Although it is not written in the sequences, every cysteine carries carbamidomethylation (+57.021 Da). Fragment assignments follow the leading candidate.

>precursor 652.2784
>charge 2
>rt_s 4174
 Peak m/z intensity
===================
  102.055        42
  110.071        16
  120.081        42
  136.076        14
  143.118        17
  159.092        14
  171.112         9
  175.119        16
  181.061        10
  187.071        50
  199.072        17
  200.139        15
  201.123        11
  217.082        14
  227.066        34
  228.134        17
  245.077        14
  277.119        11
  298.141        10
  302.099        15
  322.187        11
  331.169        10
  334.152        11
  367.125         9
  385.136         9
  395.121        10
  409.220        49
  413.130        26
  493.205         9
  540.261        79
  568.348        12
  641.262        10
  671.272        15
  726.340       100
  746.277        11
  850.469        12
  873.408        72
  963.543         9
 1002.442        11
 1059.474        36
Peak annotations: 175.12 [y(1) +R], 322.19 [y(2) +F], 409.22 [y(3) +S], 540.26 [y(4) +M], 726.34 [y(5) +W], 873.41 [y(6) +F], 1002.44 [y(7) +E], 1059.47 [y(8) +G], 245.08 [b(2) +ED], 302.10 [b(3) +G], 227.07 [b(2)-18], 413.13 [b(4)-18], 746.28 [b(6)-18], 102.06 [a(1)], 217.08 [a(2)], 187.07 [int(GE)], 277.12 [int(EF)], 120.08 [immonium F], 159.09 [immonium W]
Candidate: EDGEFWMSFR
Match probability: 99%
Precursor error: +6.4 ppm; Backbone bonds with an ion: 8 of 9; Taxon: Homo sapiens; Neutral mass: 1302.542 Da; Residues the ladder does not order: E1-D2

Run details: Sample source (organism): Homo sapiens. Experimental condition: strain: HCA2-hTert; material: primary fibroblasts; genotype: ATG7 knockout; treatment: heavy SILAC labeling (13C6 Arg, 13C6 Lys); time: 6 days of labeling; medium: SILAC MEM with 15% dialyzed FBS; setting: confluent quiescent culture. These are HCD spectra.